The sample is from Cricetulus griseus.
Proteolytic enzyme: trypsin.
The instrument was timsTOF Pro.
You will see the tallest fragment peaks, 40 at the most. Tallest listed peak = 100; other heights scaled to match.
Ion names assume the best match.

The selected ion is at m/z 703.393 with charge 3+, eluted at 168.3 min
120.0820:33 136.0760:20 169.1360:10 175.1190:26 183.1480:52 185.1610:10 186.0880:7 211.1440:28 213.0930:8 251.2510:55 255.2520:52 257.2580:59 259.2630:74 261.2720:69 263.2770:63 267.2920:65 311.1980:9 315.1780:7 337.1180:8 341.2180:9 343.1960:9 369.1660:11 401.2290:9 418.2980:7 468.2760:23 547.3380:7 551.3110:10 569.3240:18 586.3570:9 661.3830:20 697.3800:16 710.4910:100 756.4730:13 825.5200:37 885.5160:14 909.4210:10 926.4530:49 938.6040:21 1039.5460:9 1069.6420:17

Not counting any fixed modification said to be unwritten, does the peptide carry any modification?
Yes, namely a TMTpro tag on the N-terminus.

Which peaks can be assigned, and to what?
y1 175.12; y6 710.49; y7 825.52; y8 938.60; y9 1069.64; b1 468.28; b2 569.32; b3 697.38; b5 926.45; b6 1039.55; b2-H2O 551.31; b5-NH3 909.42; imm(Y) 136.08

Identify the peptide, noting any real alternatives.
{"(tmtpro)-YTQNDLMIDPLIVLR": "99%"}